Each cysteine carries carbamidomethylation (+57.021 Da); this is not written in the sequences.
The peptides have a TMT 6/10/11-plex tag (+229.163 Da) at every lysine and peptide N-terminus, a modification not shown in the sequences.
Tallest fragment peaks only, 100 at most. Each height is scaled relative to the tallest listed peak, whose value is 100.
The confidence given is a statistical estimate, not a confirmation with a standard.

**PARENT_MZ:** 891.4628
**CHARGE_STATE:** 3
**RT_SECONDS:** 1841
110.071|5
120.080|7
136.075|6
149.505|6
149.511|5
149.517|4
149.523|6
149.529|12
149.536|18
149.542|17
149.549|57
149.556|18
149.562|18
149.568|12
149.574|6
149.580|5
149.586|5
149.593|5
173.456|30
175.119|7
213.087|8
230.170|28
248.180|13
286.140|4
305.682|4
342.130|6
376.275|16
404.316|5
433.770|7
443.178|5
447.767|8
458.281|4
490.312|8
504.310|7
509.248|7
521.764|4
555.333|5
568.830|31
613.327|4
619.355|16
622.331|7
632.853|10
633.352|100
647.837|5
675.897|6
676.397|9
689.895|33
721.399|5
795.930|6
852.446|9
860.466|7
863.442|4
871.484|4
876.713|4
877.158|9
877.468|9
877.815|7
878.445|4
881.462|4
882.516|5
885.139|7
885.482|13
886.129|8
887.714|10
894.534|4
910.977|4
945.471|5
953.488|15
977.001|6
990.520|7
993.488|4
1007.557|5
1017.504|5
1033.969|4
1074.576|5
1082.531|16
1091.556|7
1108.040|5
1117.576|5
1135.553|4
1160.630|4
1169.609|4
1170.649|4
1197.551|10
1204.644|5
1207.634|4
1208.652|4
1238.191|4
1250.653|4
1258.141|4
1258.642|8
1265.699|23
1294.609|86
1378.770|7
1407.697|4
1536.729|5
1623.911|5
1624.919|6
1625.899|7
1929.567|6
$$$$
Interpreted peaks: {"120.080": "imm(F)", "136.075": "imm(Y)", "175.119": "y1", "213.087": "PD internal", "230.170": "intact tag", "342.130": "PDE internal", "443.178": "PDET internal", "447.767": "b3(2+)", "504.310": "b4(2+)", "509.248": "y4", "568.830": "b5(2+)", "622.331": "y5", "633.352": "b6(2+)", "689.895": "b7(2+)", "721.399": "y6", "795.930": "b9(2+)", "852.446": "y7", "860.466": "b10(2+)", "894.534": "b3", "910.977": "b11(2+)", "953.488": "y8", "1082.531": "y9", "1197.551": "y10", "1265.699": "b6", "1294.609": "y11", "1378.770": "b7", "1407.697": "y12", "1536.729": "y13"}
Shortlist:
  KCFIEEIPDETMVIGNYR [0.99]
Modifications: only the fixed ones; Precursor mass error: -3.4 ppm; Explained intensity: 45%; Bonds covered: 13 of 17; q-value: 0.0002; From protein: Transmembrane emp24 domain-containing protein 9 (TMED9, Q9BVK6); Residues: 48-65; Observed mass: 2671.367 Da

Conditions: Sample organism: Homo sapiens. Conditions of this sample: material: sperm from semen; clinical group: normal. Digestion enzyme: trypsin. The instrument in this experiment was Orbitrap Fusion; ions were fragmented by HCD.